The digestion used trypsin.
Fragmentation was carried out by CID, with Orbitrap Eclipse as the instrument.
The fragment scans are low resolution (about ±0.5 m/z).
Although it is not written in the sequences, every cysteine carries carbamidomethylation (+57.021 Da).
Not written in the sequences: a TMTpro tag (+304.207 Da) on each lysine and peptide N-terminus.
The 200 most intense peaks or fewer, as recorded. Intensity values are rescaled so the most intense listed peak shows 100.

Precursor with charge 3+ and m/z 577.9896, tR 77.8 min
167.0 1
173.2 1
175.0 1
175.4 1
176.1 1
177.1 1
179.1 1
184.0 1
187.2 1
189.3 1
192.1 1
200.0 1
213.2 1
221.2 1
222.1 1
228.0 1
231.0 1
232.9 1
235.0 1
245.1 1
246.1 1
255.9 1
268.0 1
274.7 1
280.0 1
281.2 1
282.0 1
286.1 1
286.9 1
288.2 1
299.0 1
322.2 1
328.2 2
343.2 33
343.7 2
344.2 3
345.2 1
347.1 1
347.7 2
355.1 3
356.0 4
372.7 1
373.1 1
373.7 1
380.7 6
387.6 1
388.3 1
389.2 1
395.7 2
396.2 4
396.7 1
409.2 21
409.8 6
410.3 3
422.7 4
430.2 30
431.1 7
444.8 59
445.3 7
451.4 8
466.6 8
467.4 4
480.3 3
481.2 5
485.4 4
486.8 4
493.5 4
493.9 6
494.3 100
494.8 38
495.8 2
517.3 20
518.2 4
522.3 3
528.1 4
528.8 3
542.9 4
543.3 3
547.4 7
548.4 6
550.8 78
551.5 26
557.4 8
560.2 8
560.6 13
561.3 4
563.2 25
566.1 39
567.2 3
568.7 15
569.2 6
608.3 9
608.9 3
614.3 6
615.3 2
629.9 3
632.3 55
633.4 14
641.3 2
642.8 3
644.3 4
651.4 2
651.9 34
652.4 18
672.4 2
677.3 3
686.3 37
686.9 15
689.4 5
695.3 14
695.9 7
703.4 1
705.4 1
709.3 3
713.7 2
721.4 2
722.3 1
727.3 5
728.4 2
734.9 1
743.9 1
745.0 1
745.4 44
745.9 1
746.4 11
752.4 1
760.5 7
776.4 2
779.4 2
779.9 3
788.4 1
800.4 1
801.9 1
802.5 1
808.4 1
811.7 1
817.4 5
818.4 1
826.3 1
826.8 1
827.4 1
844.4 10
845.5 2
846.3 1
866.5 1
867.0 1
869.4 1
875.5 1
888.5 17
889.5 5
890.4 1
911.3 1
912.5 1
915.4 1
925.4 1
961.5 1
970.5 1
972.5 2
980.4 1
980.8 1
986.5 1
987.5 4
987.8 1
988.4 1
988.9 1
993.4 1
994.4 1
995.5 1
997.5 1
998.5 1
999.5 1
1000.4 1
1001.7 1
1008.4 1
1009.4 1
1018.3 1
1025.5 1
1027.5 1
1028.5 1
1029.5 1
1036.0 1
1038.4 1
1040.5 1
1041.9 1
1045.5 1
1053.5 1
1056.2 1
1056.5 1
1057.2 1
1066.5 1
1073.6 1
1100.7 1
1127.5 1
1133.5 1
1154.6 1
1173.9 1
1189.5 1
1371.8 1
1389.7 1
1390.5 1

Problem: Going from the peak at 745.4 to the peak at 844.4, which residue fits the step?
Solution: The spacing of 99.0 matches valine (V), whose residue mass is 99.1.

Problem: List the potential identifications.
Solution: VDGLAGAVLDSSPAR
Certainty: 0.99

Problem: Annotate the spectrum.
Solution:
343.2 → y3
430.2 → y4
517.3 → y5
632.3 → y6
745.4 → y7
844.4 → y8
422.7 → y8++
486.8 → y10++
522.3 → y11++
689.4 → b4
760.5 → b5
817.4 → b6
409.2 → b6++
888.5 → b7
444.8 → b7++
494.3 → b8++
550.8 → b9++
608.3 → b10++
651.9 → b11++
695.3 → b12++
614.3 → y6-H2O
642.8 → b11-H2O++
686.3 → b12-H2O++
431.1 → y4 13C
518.2 → y5 13C
633.4 → y6 13C
818.4 → b6 13C
845.5 → y8 13C
889.5 → b7 13C

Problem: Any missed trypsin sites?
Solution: Zero missed sites.

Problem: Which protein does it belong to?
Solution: UPF0309 protein KY5_3570c (KY5_3570c, A0A291QAJ9), residues 99 to 113.